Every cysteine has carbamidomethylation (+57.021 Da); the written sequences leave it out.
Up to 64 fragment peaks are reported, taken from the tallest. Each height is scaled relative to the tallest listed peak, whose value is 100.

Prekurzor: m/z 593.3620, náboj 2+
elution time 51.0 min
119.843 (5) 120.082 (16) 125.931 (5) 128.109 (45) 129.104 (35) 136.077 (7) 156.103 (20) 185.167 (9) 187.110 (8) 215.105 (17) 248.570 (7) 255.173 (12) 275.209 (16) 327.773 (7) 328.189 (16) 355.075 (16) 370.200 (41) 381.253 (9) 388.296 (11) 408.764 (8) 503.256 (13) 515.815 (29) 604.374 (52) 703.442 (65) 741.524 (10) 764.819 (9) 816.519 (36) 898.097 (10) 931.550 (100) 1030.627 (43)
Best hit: [Acetyl]-IVDLVSELKK
Certainty: 99%
Formula: C54H96N12O17; Monoisotopic mass: 1184.7016 Da; Precursor mass error: +6.6 ppm; Matched intensity: 82%; Backbone bonds with an ion: 7 of 9; Organism: Homo sapiens
Assigned peaks:
119.843 (5) [unknown] 120.082 (16) [unknown] 125.931 (5) [unknown] 128.109 (45) [a1] 129.104 (35) [y1-18] 136.077 (7) [unknown] 156.103 (20) [b1] 185.167 (9) [unknown] 187.110 (8) [internal-VS] 215.105 (17) [internal-VD] 248.570 (7) [unknown] 255.173 (12) [b2] 275.209 (16) [y2] 327.773 (7) [unknown] 328.189 (16) [internal-VDL] 355.075 (16) [unknown] 370.200 (41) [b3] 381.253 (9) [unknown] 388.296 (11) [y3] 408.764 (8) [y7^2] 503.256 (13) [unknown] 515.815 (29) [y9^2] 604.374 (52) [y5] 703.442 (65) [y6] 741.524 (10) [unknown] 764.819 (9) [unknown] 816.519 (36) [y7] 898.097 (10) [unknown] 931.550 (100) [y8] 1030.627 (43) [y9]

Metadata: Sample species: Homo sapiens. The peptides result from digestion with trypsin. Note that fragmentation was by HCD.